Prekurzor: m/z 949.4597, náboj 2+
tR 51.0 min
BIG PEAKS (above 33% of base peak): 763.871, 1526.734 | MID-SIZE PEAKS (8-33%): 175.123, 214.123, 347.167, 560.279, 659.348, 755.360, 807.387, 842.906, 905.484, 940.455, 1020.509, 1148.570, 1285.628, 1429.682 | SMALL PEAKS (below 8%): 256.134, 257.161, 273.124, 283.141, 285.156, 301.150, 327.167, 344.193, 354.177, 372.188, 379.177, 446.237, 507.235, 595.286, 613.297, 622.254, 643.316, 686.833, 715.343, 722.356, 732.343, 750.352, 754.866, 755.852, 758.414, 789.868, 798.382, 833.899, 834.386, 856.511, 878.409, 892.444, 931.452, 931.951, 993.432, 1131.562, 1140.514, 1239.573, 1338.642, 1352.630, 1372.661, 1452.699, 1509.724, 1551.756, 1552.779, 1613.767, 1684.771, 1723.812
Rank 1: GGVASPGSHQDFVVNVGDR [near certain]
PTMs: none; Elemental formula: C80H124N26O28; Error: -1.6 ppm; Matched intensity: 86%; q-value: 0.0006; From protein: Peptidoglycan-associated lipoprotein (pal, A0ABX6EKX6); Cleavage: one end was not made by the enzyme
What each peak is: y(3)+ +GDR (347.167) | y(4)+ +V (446.237) | y(5)+ +N (560.279) | y(6)+ +V (659.348) | y(7)+ +V (758.414) | y(8)+ +F (905.484) | y(9)+ +D (1020.509) | y(10)+ +Q (1148.570) | y(11)+ +H (1285.628) | y(11)++ (643.316) | y(12)+ +S (1372.661) | y(12)++ (686.833) | y(13)+ +G (1429.682) | y(13)++ (715.343) | y(14)+ +P (1526.734) | y(14)++ (763.871) | y(15)+ +S (1613.767) | y(15)++ (807.387) | y(16)++ +A (842.906) | y(17)++ +V (892.444) | b(4)+ (285.156) | b(5)+ +S (372.188) | b(8)+ +PGS (613.297) | b(9)+ +H (750.352) | b(10)+ +Q (878.409) | b(11)+ +D (993.432) | b(12)+ +F (1140.514) | b(13)+ +V (1239.573) | b(14)+ +V (1338.642) | b(15)+ +N (1452.699) | b(16)+ +V (1551.756) | b(18)+ +GD (1723.812) | y(14)-H2O++ (754.866) | y(14)-NH3++ (755.360) | y(15)-H2O++ (798.382) | y(16)-H2O++ (833.899) | y(16)-NH3++ (834.386) | b(5)-H2O+ (354.177) | b(8)-H2O+ (595.286) | b(9)-H2O+ (732.343) | a(4)+ (257.161) | a(5)+ (344.193) | a(9)+ (722.356) | precursor-H2O++ (940.455) | int(PGSHQ) (507.235) | int(PGSHQD) (622.254)

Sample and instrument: Material from Methylocystis hydrogenophila was analysed. Protein cleavage by trypsin. Mass spectrometer used: Q Exactive.